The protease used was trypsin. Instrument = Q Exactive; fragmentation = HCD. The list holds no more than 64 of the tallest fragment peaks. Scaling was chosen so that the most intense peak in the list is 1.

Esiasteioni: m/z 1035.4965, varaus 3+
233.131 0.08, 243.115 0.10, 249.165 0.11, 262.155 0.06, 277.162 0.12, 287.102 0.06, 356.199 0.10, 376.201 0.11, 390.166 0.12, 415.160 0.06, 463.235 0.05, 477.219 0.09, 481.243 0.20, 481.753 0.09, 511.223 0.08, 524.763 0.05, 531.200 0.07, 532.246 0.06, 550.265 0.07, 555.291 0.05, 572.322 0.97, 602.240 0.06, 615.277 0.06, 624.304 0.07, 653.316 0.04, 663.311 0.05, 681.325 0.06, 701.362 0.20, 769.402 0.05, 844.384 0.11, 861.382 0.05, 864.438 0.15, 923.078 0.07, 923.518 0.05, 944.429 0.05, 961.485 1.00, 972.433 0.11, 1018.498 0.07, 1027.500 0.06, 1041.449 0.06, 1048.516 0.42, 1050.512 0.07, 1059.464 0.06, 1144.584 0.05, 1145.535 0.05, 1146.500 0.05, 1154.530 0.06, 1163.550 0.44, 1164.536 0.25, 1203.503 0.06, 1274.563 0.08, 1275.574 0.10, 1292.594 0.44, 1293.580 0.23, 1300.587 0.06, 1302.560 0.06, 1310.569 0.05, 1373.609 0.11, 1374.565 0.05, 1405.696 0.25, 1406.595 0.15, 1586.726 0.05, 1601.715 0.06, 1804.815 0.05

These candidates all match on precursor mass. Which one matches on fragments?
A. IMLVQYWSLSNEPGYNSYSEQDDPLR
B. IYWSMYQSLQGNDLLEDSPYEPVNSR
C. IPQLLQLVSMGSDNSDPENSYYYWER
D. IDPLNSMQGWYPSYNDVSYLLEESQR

The peptide is IYWSMYQSLQGNDLLEDSPYEPVNSR (B).

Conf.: 99%
Peak identities:
ion	m/z
a2	249.165
y2	262.155
b2	277.162
int GND	287.102
y3	376.201
int QGND	415.160
b3	463.235
y8^2	481.243
y9^2	524.763
b4-18	532.246
b4	550.265
y5-17	555.291
y5	572.322
a5	653.316
b5-18	663.311
b5	681.325
y6	701.362
b6	844.384
y7	864.438
y8-17	944.429
y8	961.485
b7	972.433
b8-18	1041.449
y9	1048.516
b8	1059.464
y10-18	1145.535
y10-17	1146.500
b9-18	1154.530
y10	1163.550
y11-18	1274.563
y11-17	1275.574
y11	1292.594
b10	1300.587
y12	1405.696
b13	1586.726
y16	1804.815